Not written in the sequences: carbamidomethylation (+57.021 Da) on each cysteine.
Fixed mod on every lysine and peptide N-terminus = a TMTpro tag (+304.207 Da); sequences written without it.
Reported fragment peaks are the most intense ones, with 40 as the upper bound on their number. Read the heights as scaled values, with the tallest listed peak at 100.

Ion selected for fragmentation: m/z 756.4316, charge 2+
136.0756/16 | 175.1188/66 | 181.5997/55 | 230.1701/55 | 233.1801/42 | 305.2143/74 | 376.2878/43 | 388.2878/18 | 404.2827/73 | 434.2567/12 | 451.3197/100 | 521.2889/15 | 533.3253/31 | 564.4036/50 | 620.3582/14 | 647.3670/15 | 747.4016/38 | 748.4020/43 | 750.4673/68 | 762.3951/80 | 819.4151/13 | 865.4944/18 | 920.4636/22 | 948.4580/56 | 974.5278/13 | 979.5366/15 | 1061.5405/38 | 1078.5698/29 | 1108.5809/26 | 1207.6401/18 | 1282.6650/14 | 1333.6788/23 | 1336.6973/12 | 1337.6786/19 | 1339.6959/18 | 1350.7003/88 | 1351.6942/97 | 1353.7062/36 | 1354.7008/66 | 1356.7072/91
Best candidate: VENDGELK 99%
Modifications: only the fixed ones
Elemental formula: C53[13C]14H112N12[15N]4O22
Calculated mass: 1510.8488 Da
Share of listed intensity explained: 45%
Bond coverage: 7 of 7
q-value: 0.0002
Precursor neutral mass: 1510.849 Da
Order not fixed by the main ion series: none
Fragment ions:
305.2143  intact tag
376.2878  a(1)+
404.2827  b(1)+
451.3197  y(1)+
533.3253  b(2)+
564.4036  y(2)+
647.3670  b(3)+
750.4673  y(4)+
762.3951  b(4)+
819.4151  b(5)+
865.4944  y(5)+
920.4636  a(6)+
948.4580  b(6)+
979.5366  y(6)+
1061.5405  b(7)+
1108.5809  y(7)+

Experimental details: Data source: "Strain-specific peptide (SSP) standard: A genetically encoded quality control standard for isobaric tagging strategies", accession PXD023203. Material from Mus musculus was analysed. Conditions of this sample: material: liver; mixed channels: liver from 8 mouse strains (129S1/SvImJ, A/J, C57BL/6J, CAST/EiJ, NOD/ShiLtJ, NZO/HlLtJ, PWK/PhJ, WSB/EiJ). Proteins were subjected to digestion with trypsin. Setup: Orbitrap Eclipse, HCD.